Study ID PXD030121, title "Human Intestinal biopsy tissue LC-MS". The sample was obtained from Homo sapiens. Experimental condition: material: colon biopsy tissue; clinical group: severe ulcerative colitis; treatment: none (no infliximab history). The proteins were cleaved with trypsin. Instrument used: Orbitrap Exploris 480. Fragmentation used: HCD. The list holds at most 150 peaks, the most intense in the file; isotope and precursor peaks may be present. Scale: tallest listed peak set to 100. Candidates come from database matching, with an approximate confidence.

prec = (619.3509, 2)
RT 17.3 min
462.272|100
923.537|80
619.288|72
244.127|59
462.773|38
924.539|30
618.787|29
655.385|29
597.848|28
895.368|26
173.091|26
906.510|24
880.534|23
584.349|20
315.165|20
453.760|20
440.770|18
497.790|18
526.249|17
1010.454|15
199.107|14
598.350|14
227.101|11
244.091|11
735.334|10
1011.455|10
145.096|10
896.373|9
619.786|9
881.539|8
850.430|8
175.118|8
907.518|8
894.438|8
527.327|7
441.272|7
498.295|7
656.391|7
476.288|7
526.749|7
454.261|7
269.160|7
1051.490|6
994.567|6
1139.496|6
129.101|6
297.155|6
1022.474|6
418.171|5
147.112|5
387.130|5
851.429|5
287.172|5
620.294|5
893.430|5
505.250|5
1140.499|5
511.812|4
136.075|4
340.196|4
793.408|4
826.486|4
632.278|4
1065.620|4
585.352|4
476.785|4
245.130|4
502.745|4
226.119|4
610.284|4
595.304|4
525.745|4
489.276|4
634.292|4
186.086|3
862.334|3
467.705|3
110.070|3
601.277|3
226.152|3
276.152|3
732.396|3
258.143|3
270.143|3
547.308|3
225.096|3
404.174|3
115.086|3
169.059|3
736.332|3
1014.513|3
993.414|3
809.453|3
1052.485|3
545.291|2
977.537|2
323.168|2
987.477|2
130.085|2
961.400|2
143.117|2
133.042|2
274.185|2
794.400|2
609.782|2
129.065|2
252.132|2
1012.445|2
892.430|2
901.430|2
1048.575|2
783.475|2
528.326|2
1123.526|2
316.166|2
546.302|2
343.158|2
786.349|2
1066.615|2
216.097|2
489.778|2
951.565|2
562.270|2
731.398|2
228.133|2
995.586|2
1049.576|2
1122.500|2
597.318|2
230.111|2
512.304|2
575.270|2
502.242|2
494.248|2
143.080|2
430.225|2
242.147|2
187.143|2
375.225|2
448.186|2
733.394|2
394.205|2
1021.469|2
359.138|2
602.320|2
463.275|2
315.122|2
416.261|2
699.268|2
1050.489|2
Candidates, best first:
1. TAAAPK[+43.0058]AGPGVVR	0.90
Mods: carbamylation on K6
Bonds covered: 9 of 12
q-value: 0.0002
Protein match: Microtubule-associated protein RP/EB family member 1 (MAPRE1, Q15691)
Position in protein: 169-181
Organism: Homo sapiens
Order taken from the database: T1-A2, P9-V11
Fragment annotation:
ion	m/z
y1 +R	175.118
y2 +V	274.185
y5 +PGV	527.327
y6 +G	584.349
y7 +A	655.385
y8 +K[+43.0058]	826.486
y9 +P	923.537
y9^2	462.272
y10 +A	994.567
y10^2	497.790
y11 +A	1065.620
b2 +TA	173.091
b3 +A	244.127
b4 +A	315.165
y8-NH3	809.453
y9-NH3	906.510
y9-NH3^2	453.760
y10-NH3^2	489.276
y11-NH3	1048.575
b3-H2O	226.119
b4-H2O	297.155
b5-H2O	394.205
a2	145.096
a4	287.172
internal AA-CO	115.086
internal AG	129.065
internal AA	143.080
internal PK[+43.0058]	269.160
internal APK[+43.0058]	340.196
b3+i	245.130
b4+i	316.166
y9-NH3^2+i	454.261
y9^2+i	462.773
y9^2+2i	463.275
y10-NH3^2+i	489.778
y10^2+i	498.295
y5+i	528.326
y6+i	585.352
y7+i	656.391
y9-NH3+i	907.518
y9+i	924.539
y11-NH3+i	1049.576
y11+i	1066.615